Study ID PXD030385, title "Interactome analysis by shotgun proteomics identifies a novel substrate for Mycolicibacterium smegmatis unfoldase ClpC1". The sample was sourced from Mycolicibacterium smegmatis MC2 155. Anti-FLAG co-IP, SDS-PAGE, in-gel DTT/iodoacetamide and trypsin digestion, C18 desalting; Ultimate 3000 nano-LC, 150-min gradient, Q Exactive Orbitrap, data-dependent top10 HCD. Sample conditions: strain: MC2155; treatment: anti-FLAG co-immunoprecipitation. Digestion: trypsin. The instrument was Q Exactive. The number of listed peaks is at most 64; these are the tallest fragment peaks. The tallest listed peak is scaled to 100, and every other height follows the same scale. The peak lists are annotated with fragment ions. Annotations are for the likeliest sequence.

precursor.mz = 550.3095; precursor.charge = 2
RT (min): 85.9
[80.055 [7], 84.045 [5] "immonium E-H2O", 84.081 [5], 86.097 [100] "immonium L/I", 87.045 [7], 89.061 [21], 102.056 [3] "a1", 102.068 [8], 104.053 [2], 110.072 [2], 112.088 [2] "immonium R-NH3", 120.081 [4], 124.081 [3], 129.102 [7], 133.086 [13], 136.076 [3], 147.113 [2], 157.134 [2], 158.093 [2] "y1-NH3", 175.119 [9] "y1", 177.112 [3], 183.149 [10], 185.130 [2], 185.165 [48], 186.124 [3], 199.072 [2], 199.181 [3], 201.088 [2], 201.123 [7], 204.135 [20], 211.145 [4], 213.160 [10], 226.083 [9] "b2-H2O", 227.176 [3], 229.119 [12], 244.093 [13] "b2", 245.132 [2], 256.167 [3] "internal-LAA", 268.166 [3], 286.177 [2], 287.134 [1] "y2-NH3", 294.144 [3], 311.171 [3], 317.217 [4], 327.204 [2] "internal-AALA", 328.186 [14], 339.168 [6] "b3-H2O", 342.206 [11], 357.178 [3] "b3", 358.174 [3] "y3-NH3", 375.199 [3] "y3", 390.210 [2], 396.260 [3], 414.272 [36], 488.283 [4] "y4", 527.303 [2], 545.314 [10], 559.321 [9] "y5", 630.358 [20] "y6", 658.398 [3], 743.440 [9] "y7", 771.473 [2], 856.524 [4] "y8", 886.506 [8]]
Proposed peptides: {"ENLLAALAER": "99%"}
Calculated monoisotopic mass: 1098.6033 Da
Error: +1.0 ppm
Bond coverage: 7 of 9
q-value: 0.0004
Precursor neutral mass: 1098.604 Da
Order not shown by the fragments: E1-N2, A8-E9
Probable co-eluting peptide: VIDLIMPIGK [z=2] - y1 147.113, y2 204.135, b2 213.160, y3 317.217, b3 328.186, y4 414.272, y5 545.314, y6 658.398, y8 886.506